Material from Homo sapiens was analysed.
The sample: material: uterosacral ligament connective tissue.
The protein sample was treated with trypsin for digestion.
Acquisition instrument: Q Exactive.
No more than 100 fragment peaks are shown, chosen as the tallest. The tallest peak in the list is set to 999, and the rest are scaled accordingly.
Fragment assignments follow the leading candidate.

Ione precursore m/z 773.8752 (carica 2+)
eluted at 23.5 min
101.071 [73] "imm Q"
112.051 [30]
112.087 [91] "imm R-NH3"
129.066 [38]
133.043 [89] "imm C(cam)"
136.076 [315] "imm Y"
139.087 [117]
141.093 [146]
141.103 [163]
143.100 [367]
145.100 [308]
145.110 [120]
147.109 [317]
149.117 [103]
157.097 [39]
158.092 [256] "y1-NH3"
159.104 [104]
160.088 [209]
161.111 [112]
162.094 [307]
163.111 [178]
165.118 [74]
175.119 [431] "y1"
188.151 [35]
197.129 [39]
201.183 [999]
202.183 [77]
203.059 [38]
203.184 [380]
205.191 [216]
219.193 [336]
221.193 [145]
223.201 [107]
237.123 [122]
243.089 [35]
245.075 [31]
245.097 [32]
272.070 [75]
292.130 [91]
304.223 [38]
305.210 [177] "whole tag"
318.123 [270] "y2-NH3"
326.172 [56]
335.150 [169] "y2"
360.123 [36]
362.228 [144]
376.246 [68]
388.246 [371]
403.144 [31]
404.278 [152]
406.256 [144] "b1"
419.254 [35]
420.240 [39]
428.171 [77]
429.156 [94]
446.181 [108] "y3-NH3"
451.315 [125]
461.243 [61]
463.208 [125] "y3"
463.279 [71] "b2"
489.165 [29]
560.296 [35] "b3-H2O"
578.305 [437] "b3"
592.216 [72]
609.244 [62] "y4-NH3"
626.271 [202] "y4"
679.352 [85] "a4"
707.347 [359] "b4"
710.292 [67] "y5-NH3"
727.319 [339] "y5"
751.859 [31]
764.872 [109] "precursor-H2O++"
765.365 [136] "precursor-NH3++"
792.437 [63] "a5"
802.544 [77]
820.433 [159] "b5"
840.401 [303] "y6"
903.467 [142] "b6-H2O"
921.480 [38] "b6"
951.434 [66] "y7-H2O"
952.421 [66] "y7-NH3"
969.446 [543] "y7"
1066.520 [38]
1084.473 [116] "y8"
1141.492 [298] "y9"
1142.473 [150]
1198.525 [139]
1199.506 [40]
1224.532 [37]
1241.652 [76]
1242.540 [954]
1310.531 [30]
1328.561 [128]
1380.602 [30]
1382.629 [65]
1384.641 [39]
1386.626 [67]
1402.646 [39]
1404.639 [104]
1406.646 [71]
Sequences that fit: {"(+304.21)-TGDEITYQC(+57.02)R": "secure, 99%"}
Chemical formula: C57[13C]7H103N18[15N]O23S
Share of listed intensity explained: 40%
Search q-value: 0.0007
Protein: Complement factor H (CFH, P08603)
Neutral mass: 1545.736 Da
Order taken from the database: none